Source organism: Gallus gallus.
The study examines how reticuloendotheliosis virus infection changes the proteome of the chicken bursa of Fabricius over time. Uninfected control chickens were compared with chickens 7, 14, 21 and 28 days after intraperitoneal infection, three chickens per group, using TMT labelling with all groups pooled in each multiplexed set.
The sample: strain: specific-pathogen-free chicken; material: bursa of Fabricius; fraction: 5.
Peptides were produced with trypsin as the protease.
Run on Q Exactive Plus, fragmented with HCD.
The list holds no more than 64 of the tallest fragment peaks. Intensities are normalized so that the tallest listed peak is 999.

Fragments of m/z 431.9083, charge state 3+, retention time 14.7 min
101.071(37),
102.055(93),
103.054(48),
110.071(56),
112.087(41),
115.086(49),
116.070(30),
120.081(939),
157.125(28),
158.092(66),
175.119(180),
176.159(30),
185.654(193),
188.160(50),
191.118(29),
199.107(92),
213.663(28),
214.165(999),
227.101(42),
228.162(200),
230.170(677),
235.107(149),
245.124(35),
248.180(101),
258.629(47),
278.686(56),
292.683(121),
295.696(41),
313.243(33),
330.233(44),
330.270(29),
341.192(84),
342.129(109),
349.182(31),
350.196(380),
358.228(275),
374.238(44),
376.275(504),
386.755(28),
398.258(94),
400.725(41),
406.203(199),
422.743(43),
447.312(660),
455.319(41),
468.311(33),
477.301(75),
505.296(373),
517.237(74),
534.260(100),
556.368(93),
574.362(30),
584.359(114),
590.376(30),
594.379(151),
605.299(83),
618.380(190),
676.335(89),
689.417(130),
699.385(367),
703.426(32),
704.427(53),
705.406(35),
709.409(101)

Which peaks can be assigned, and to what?
175.119 (y1 +R); 349.182 (y3 +SS); 406.203 (y4 +G); 534.260 (y5 +Q); 605.299 (y6 +A); 676.335 (y7 +A); 358.228 (b1 +[TMT6plex]-Q); 505.296 (b2 +F); 618.380 (b3 +I); 689.417 (b4 +A); 158.092 (y1-NH3); 245.124 (y2-NH3); 517.237 (y5-NH3); 258.629 (y5-H2O++); 330.233 (a1); 477.301 (a2); 101.071 (imm. Q); 112.087 (imm. R-NH3); 120.081 (imm. F); 230.170 (tag ion)

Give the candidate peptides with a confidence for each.
[TMT6plex]-QFIAAQGSSR (confidence 0.99)

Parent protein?
Bifunctional glutamate/proline--tRNA ligase (EPRS, A0A3Q2TSP8), residues 473 to 482 (not unique: other genes encoding it, 1).

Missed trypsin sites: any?
No.

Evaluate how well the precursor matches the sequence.
m/z (calc) = 431.9086; error = -0.7 ppm.

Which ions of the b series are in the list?
b1, b2, b3 and b4.